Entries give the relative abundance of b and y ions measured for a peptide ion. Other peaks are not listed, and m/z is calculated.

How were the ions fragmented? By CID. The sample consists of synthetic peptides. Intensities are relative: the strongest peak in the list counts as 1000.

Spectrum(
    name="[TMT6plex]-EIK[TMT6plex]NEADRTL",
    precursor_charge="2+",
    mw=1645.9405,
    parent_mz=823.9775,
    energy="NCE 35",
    peakList=[(1258.704, 1000, "b(7)"), (389.251, 690, "y(3)"), (629.856, 680, "b(7)++"), (707.906, 610, "b(8)++"), (644.875, 540, "y(9)++"), (758.430, 520, "b(9)++"), (575.315, 380, "y(5)"), (1072.640, 360, "b(5)"), (943.598, 150, "b(4)"), (359.213, 140, "b(1)"), (472.297, 110, "b(2)"), (1288.742, 110, "y(9)"), (1175.658, 100, "y(8)"), (536.824, 90, "b(5)++"), (588.333, 90, "y(8)++"), (829.555, 70, "b(3)"), (704.357, 60, "y(6)"), (572.342, 50, "b(6)++"), (1143.677, 50, "b(6)"), (504.278, 30, "y(4)"), (818.400, 10, "y(7)")]
)

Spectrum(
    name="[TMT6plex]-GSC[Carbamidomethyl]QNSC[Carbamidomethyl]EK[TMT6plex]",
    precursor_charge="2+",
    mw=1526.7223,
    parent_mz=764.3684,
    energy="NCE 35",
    peakList=[(752.381, 1000, "y(4)"), (1152.461, 857, "b(8)"), (376.276, 805, "y(1)"), (662.313, 624, "b(4)"), (866.424, 545, "y(5)"), (1154.513, 416, "y(7)"), (665.349, 377, "y(3)"), (505.318, 364, "y(2)"), (534.254, 364, "b(3)"), (1241.545, 338, "y(8)"), (776.356, 273, "b(5)"), (287.192, 247, "b(1)"), (1023.419, 195, "b(7)"), (621.276, 169, "y(8)++"), (863.388, 156, "b(6)"), (374.224, 143, "b(2)"), (994.482, 91, "y(6)"), (577.760, 78, "y(7)++")]
)

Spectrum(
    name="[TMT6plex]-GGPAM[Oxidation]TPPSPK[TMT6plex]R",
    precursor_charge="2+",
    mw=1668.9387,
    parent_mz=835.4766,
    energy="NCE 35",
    peakList=[(910.567, 1000, "y(6)"), (813.514, 550, "y(5)"), (760.386, 320, "b(6)"), (1011.615, 230, "y(7)"), (629.430, 200, "y(3)"), (716.462, 190, "y(4)"), (659.338, 140, "b(5)"), (512.303, 120, "b(4)"), (455.787, 100, "y(6)++"), (344.213, 90, "b(2)"), (692.384, 90, "y(11)++"), (748.421, 90, "b(11)++"), (663.874, 80, "y(10)++"), (1041.524, 70, "b(9)"), (1495.834, 70, "b(11)"), (1326.740, 60, "y(10)"), (287.192, 50, "b(1)"), (506.311, 30, "y(7)++"), (1158.650, 30, "y(8)"), (1383.762, 30, "y(11)"), (441.266, 10, "b(3)"), (615.347, 10, "y(9)++")]
)

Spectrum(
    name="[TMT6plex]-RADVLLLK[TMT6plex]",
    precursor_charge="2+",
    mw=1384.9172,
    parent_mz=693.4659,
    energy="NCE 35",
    peakList=[(572.335, 1000, "b(3)"), (814.596, 980, "y(5)"), (376.276, 370, "y(1)"), (489.360, 250, "y(2)"), (1010.656, 250, "b(7)"), (1000.660, 240, "y(7)"), (715.528, 180, "y(4)"), (897.572, 180, "b(6)"), (386.271, 170, "b(1)"), (602.444, 150, "y(3)"), (671.404, 150, "b(4)"), (929.623, 100, "y(6)"), (784.488, 80, "b(5)"), (457.308, 50, "b(2)"), (500.834, 50, "y(7)++"), (449.290, 30, "b(6)++"), (505.832, 30, "b(7)++"), (392.748, 10, "b(5)++")]
)

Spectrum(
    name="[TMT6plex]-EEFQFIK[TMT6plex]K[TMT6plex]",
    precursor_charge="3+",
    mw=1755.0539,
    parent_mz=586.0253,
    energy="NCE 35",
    peakList=[(763.382, 1000, "b(4)"), (635.324, 870, "b(3)"), (488.255, 490, "b(2)"), (690.900, 480, "b(7)++"), (497.347, 470, "y(4)++"), (699.431, 450, "y(7)++"), (376.276, 440, "y(1)"), (733.534, 310, "y(2)"), (423.812, 290, "y(3)++"), (359.213, 280, "b(1)"), (910.451, 230, "b(5)"), (367.270, 200, "y(2)++"), (561.376, 170, "y(5)++"), (1023.535, 150, "b(6)"), (846.618, 120, "y(3)"), (993.686, 90, "y(4)"), (188.642, 30, "y(1)++"), (1121.745, 10, "y(5)")]
)

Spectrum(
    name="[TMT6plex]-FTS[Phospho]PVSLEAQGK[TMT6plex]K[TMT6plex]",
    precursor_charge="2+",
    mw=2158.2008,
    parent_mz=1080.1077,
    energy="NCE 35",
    peakList=[(1514.931, 1000, "y(10)"), (989.651, 360, "y(5)"), (1318.809, 280, "y(8)"), (790.555, 190, "y(3)"), (1118.693, 180, "y(6)"), (757.969, 170, "y(10)++"), (841.406, 160, "b(5)"), (892.473, 160, "b(12)++"), (376.276, 140, "y(1)"), (1231.777, 130, "y(7)"), (1170.565, 120, "b(8)"), (918.614, 110, "y(4)"), (377.239, 100, "b(1)"), (1041.522, 90, "b(7)"), (733.534, 60, "y(2)"), (1369.660, 60, "b(10)"), (478.286, 50, "b(2)"), (1783.940, 50, "b(12)"), (1241.602, 30, "b(9)"), (616.392, 20, "y(7)++"), (645.285, 20, "b(3)"), (659.908, 20, "y(8)++"), (1417.878, 20, "y(9)"), (1426.682, 20, "b(11)"), (1681.929, 20, "y(11)"), (1782.977, 20, "y(12)"), (742.337, 10, "b(4)"), (928.438, 10, "b(6)")]
)

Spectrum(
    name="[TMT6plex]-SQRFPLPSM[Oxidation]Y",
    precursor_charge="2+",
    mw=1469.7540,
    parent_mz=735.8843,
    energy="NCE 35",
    peakList=[(645.347, 1000, "b(9)++"), (958.567, 910, "b(6)"), (513.201, 460, "y(4)"), (479.787, 260, "b(6)++"), (571.830, 240, "b(8)++"), (601.362, 210, "b(3)"), (528.314, 140, "b(7)++"), (748.430, 140, "b(4)"), (329.117, 90, "y(2)"), (723.338, 80, "y(6)"), (870.407, 70, "y(7)"), (423.245, 60, "b(5)++"), (1142.652, 60, "b(8)"), (317.202, 50, "b(1)"), (416.149, 50, "y(3)"), (445.261, 40, "b(2)"), (1026.508, 40, "y(8)"), (1154.566, 40, "y(9)"), (626.285, 30, "y(5)"), (845.483, 30, "b(5)"), (577.787, 20, "y(9)++")]
)

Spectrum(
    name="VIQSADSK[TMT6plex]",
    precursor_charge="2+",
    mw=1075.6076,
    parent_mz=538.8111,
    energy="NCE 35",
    peakList=[(578.335, 1000, "y(3)"), (432.735, 870, "y(6)++"), (736.404, 510, "y(5)"), (499.287, 440, "b(5)"), (376.276, 380, "y(1)"), (463.308, 330, "y(2)"), (614.314, 220, "b(6)"), (649.372, 200, "y(4)"), (341.218, 190, "b(3)"), (701.346, 160, "b(7)"), (428.250, 140, "b(4)"), (864.462, 130, "y(6)"), (489.277, 80, "y(7)++"), (213.160, 70, "b(2)"), (368.706, 50, "y(5)++")]
)

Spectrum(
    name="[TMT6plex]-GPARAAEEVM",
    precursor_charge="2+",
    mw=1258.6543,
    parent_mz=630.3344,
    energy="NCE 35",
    peakList=[(506.275, 1000, "b(8)++"), (555.809, 590, "b(9)++"), (441.753, 250, "b(7)++"), (1011.542, 100, "b(8)"), (973.477, 70, "y(9)"), (377.232, 40, "b(6)++"), (287.192, 30, "b(1)"), (455.282, 30, "b(3)"), (611.383, 30, "b(4)"), (882.500, 30, "b(7)"), (1110.610, 30, "b(9)"), (249.127, 20, "y(2)"), (378.169, 20, "y(3)"), (438.716, 20, "y(8)++"), (753.457, 20, "b(6)"), (341.714, 10, "b(5)++"), (578.249, 10, "y(5)")]
)

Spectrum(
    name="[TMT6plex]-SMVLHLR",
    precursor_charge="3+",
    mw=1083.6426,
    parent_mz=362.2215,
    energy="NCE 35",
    peakList=[(425.262, 1000, "y(3)"), (547.311, 790, "b(3)"), (288.203, 440, "y(2)"), (213.135, 400, "y(3)++"), (448.243, 380, "b(2)"), (538.346, 360, "y(4)"), (269.677, 290, "y(4)++"), (660.395, 280, "b(4)"), (399.231, 200, "b(5)++"), (175.119, 110, "y(1)"), (317.202, 100, "b(1)"), (319.211, 50, "y(5)++"), (455.773, 40, "b(6)++"), (637.414, 30, "y(5)"), (384.731, 20, "y(6)++")]
)

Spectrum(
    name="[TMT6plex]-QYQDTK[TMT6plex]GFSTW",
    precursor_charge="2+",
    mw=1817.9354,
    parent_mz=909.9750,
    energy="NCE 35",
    peakList=[(764.378, 1000, "b(4)"), (1055.572, 810, "y(7)"), (713.890, 440, "b(8)++"), (807.930, 440, "b(10)++"), (757.406, 370, "b(9)++"), (1461.721, 210, "y(10)"), (611.845, 170, "b(6)++"), (358.229, 150, "b(1)"), (640.356, 140, "b(7)++"), (649.351, 130, "b(3)"), (1170.599, 120, "y(8)"), (865.425, 110, "b(5)"), (521.292, 80, "b(2)"), (954.525, 80, "y(6)"), (1298.658, 80, "y(9)"), (1222.683, 40, "b(6)"), (731.364, 20, "y(10)++"), (1279.705, 20, "b(7)"), (1426.773, 20, "b(8)")]
)

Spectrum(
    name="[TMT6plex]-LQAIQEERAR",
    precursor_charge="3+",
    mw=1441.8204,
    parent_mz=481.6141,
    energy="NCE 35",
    peakList=[(542.350, 1000, "b(3)"), (266.154, 644, "y(4)++"), (655.434, 315, "b(4)"), (471.313, 301, "b(2)"), (201.632, 247, "y(3)++"), (599.343, 219, "b(8)++"), (634.862, 205, "b(9)++"), (912.535, 192, "b(6)"), (550.794, 164, "y(9)++"), (175.119, 151, "y(1)"), (246.156, 123, "y(2)"), (343.254, 96, "b(1)"), (660.342, 82, "y(5)"), (1041.578, 82, "b(7)"), (783.493, 68, "b(5)"), (402.257, 55, "y(3)"), (531.300, 55, "y(4)"), (788.401, 55, "y(6)"), (451.246, 41, "y(7)++")]
)